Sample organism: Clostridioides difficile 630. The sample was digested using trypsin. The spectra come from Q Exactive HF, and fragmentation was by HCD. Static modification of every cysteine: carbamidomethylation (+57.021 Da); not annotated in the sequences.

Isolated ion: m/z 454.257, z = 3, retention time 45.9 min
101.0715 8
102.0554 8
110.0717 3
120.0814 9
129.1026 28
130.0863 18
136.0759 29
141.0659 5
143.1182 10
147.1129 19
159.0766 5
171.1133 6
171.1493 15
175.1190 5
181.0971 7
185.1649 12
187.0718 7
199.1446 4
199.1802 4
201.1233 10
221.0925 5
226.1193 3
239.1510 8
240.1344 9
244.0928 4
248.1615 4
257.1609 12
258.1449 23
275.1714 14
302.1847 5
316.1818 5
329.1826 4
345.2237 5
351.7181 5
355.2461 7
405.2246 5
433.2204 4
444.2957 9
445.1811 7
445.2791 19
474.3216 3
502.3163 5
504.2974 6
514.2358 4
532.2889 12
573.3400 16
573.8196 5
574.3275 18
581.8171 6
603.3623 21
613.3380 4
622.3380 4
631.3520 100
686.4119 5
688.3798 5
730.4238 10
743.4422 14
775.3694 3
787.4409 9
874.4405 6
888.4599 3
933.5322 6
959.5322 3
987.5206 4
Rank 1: VVRFEVGEGIQK (confidence 0.99)
Modified residues: none | Calculated monoisotopic mass: 1359.7510 Da | Bond coverage: 9 of 11 | Protein's organism: Clostridioides difficile | Stretches of unproven order: G9-I10
Assignments: 101.0715 imm Q, 102.0554 imm E, 120.0814 imm F, 129.1026 y1-H2O, 130.0863 y1-NH3, 143.1182 int GI-CO, 147.1129 y1, 159.0766 int GE-CO, 171.1133 int GI, 171.1493 a2, 187.0718 int GE, 199.1446 b2, 244.0928 int GEG, 257.1609 y2-H2O, 258.1449 y2-NH3, 275.1714 y2, 316.1818 b5++, 355.2461 b3, 433.2204 int RFE, 445.2791 y4, 474.3216 a4, 502.3163 b4, 532.2889 int VRFE, 574.3275 y5, 581.8171 y10++, 603.3623 a5, 613.3380 b5-H2O, 622.3380 y11-H2O++, 631.3520 b5, 730.4238 b6, 787.4409 b7